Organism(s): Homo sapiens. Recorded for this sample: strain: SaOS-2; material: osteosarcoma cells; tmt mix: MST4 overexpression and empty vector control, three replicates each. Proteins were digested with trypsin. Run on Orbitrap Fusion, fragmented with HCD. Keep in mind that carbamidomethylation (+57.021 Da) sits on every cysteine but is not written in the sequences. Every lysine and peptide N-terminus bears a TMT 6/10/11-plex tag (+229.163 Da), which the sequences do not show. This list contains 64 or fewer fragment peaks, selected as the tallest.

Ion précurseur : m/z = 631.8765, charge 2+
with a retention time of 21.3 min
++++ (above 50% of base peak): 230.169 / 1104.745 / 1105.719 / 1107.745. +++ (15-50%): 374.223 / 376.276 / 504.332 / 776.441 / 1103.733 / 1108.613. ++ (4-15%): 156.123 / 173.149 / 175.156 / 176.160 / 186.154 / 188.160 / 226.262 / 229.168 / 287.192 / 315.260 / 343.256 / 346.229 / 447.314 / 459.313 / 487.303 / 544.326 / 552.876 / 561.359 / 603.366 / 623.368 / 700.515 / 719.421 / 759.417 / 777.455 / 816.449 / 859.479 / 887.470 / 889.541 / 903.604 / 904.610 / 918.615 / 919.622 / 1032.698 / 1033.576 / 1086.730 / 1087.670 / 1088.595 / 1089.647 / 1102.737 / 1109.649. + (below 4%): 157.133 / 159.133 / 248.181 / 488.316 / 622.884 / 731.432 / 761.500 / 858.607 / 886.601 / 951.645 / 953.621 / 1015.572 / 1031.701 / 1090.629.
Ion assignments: 376.276 is y1 +K; 447.314 is y2 +A; 504.332 is y3 +G; 719.421 is y5 +SQ; 776.441 is y6 +G; 889.541 is y7 +L; 287.192 is b1 +G; 374.223 is b2 +S; 487.303 is b3 +L; 544.326 is b4 +G; 759.417 is b6 +SQ; 816.449 is b7 +G; 887.470 is b8 +A; 346.229 is a2; 459.313 is a3; 859.479 is a8; 623.368 is p-NH3 2+; 230.169 is intact tag
Likeliest peptide: GSLGSQGAK - firm, 99%
Modified residues: only the fixed ones
Chemical formula: C48[13C]8H97N13[15N]2O17
Protein match: Treacle protein (TCOF1, Q13428)
Taxon: Homo sapiens
Precursor neutral mass: 1261.738 Da
Residues whose order the peaks leave open: S5-Q6